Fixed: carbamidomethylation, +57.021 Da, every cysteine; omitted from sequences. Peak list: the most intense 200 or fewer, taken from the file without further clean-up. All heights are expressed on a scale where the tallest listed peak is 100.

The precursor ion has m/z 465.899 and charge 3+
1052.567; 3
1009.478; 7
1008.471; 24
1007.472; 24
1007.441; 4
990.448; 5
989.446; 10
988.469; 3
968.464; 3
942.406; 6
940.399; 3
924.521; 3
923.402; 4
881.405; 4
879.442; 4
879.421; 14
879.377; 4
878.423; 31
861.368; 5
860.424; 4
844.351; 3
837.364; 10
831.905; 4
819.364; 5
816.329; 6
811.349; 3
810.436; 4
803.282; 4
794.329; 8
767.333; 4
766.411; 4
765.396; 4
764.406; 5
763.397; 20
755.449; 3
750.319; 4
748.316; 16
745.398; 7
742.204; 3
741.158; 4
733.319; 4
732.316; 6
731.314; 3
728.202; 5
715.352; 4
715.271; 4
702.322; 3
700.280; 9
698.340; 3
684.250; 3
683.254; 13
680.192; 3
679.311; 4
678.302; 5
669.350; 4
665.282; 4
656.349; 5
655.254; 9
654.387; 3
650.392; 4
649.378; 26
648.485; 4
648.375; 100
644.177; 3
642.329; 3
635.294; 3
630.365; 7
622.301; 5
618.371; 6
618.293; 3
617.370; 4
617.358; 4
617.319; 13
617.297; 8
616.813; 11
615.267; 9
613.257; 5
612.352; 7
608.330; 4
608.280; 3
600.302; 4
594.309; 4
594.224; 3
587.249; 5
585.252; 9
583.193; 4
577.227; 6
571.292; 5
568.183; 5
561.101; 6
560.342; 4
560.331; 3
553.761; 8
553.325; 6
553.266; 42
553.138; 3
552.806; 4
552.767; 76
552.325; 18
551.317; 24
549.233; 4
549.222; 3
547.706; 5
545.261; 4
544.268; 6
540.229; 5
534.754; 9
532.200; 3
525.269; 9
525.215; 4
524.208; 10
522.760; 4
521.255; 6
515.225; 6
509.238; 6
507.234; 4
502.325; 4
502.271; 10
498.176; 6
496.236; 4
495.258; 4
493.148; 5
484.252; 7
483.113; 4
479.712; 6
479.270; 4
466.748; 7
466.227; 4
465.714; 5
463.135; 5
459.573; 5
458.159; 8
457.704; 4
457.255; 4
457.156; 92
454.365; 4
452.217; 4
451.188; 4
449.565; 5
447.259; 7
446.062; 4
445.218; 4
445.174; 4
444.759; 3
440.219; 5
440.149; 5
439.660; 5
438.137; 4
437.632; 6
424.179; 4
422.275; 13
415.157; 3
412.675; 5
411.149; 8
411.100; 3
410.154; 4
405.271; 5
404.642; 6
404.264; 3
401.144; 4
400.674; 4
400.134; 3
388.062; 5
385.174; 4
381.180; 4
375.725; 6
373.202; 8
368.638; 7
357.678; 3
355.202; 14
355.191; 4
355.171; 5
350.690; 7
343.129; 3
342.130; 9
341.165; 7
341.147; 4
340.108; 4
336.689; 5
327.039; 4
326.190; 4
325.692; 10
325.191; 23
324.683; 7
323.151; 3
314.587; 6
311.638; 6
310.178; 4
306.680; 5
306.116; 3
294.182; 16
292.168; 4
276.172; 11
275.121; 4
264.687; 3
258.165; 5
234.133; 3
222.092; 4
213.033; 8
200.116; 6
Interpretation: YKPEDDPEKFK
Est. probability: 99%
PTMs: none | Molecular formula: C64H94N14O21 | Calculated mass: 1394.6718 Da | Stretches of unproven order: F10-K11
Fragment assignments:
276.172,y2-H2O+
292.168,b2+
294.182,y2+
324.683,y5++
342.130,int(PED)
373.202,y6-H2O++
404.264,y3-H2O+
422.275,y3+
457.156,int(PEDD)
458.159,int(PEDD) iso1
502.271,int(PEKF)
551.317,y4+
552.325,y4+ iso1
552.767,y9++
553.266,y9++ iso1
615.267,b5-H2O+
616.813,y10++
617.319,y10++ iso1
630.365,y5-H2O+
648.375,y5+
649.378,y5+ iso1
683.254,int(PEDDPE)
698.340,precursor++
745.398,y6-H2O+
748.316,b6+
763.397,y6+
764.406,y6+ iso1
860.424,y7-H2O+
878.423,y7+
879.421,y7+ iso1
989.446,y8-H2O+
990.448,y8-H2O+ iso1
1007.472,y8+
1008.471,y8+ iso1
1009.478,y8+ iso2

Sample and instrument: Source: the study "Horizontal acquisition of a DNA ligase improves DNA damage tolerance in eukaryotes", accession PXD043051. Species: Adineta vaga. The sample: material: whole animal soluble protein extract. Enzyme used for proteolysis: trypsin. The peptides were measured on timsTOF Pro.